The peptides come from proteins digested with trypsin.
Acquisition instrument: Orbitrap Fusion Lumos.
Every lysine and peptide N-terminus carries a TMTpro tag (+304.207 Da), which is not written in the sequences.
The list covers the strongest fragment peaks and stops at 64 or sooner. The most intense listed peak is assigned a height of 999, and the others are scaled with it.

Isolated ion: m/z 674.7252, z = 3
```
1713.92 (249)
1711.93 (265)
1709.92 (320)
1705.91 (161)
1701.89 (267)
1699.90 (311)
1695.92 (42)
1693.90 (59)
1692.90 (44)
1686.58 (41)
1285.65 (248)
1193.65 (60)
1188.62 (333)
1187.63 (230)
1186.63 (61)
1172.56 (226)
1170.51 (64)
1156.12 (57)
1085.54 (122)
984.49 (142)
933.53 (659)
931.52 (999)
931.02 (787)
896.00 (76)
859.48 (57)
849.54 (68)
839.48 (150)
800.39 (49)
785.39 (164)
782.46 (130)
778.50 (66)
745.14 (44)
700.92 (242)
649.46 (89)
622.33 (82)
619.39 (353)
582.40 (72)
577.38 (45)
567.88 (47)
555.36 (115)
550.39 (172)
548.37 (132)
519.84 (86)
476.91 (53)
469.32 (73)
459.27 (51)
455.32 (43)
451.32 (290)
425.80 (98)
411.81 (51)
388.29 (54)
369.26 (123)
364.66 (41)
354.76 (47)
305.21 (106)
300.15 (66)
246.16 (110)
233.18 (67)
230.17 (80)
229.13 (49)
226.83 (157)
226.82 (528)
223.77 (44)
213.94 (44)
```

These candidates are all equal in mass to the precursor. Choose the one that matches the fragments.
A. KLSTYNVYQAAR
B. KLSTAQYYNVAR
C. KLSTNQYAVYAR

KLSTAQYYNVAR, option B. Series b and y, matched ions: 9 for A, 17 for B and 9 for C.

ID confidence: 0.99
Fragment matches: 229.13 (y2-NH3); 246.16 (y2); 305.21 (cleaved tag); 369.26 (b1(2+)); 425.80 (b2(2+)); 459.27 (y4); 469.32 (b3(2+)); 519.84 (b4(2+)); 555.36 (b5(2+)); 619.39 (b6(2+)); 622.33 (y5); 700.92 (b7(2+)); 782.46 (b8(2+)); 785.39 (y6); 839.48 (b9(2+)); 984.49 (y8); 1085.54 (y9); 1172.56 (y10); 1285.65 (y11)